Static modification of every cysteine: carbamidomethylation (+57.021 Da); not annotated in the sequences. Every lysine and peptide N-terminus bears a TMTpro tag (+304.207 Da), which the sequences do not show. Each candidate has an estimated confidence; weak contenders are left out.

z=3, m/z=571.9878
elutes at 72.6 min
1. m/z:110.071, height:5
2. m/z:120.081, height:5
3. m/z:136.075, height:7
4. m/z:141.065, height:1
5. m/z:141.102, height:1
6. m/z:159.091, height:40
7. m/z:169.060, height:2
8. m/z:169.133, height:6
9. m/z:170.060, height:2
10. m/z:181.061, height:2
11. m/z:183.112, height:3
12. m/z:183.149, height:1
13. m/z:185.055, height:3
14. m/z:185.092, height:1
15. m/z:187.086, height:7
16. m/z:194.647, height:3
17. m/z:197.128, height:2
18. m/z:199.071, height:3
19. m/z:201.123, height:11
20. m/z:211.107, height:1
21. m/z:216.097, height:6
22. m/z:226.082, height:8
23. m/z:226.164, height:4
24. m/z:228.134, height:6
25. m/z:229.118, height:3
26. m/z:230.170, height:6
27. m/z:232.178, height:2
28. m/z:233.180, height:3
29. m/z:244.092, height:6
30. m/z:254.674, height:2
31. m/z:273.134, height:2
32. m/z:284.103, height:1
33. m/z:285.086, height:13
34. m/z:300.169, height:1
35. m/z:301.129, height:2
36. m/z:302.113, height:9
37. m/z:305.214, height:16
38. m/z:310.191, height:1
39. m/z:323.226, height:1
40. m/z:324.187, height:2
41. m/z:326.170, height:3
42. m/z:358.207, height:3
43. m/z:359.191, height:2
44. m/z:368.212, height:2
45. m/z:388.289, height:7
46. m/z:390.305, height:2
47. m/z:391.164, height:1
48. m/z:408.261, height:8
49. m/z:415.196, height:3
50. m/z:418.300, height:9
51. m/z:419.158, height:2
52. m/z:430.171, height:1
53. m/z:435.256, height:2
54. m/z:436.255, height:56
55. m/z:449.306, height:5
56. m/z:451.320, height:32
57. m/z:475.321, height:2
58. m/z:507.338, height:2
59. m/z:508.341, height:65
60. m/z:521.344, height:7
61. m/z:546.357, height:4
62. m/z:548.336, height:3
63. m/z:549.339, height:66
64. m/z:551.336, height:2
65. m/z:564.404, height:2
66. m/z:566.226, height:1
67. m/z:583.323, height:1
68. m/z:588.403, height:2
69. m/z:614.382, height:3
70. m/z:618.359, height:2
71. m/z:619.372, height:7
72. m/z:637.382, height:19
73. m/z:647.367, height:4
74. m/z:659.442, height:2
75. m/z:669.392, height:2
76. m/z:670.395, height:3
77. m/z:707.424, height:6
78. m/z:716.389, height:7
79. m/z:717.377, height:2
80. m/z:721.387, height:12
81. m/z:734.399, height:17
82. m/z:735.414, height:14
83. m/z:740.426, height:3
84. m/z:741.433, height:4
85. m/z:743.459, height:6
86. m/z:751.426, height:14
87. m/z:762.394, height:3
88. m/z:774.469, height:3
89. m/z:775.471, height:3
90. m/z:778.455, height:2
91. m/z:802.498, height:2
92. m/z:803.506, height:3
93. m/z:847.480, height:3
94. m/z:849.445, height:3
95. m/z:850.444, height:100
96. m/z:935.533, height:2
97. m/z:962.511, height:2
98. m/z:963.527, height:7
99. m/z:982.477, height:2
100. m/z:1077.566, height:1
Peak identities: y1 = 451.320; y1^2+ = 226.164; y2 = 508.341; y2^2+ = 254.674; y3 = 637.382; y4 = 751.426; b1 = 436.255; b2 = 549.339; b3 = 735.414; b4 = 850.444; b5 = 963.527; b6 = 1077.566; y3-H2O = 619.372; y3-H2O^2+ = 310.191; y4-NH3 = 734.399; y5-NH3 = 847.480; y6-NH3 = 962.511; a1 = 408.261; a2 = 521.344; a3 = 707.424; a5 = 935.533; int(DL-CO) = 201.123; int(NE-CO) = 216.097; int(NE-H2O) = 226.082; int(LN) = 228.134; int(DL) = 229.118; int(NE) = 244.092; int(LW) = 300.169; int(WD) = 302.113; int(LWD) = 415.196; imm. W = 159.091; intact tag = 305.214
Assignment: MLWDLNEGK [0.99]
Modified residues: only the fixed ones
Molecular formula: C65[13C]14H126N14[15N]4O21S
Theoretical neutral mass: 1712.9417 Da
Precursor mass error: -0.1 ppm
From protein: Small ribosomal subunit protein RACK1 (RACK1, P63244)
Location: 217-225
Protein's organism: Homo sapiens
Observed mass: 1712.942 Da
Peptide ends: one end was not made by the enzyme
Residues whose order the peaks leave open: none

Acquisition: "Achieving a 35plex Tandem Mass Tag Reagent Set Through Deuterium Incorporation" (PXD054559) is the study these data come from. Sample: Homo sapiens. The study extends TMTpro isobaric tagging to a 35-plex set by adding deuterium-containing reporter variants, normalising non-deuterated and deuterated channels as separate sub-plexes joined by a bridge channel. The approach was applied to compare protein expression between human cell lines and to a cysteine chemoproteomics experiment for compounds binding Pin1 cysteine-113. Sample conditions: material: cells. Enzymatic digestion was performed using trypsin. Peptide fragmentation: HCD.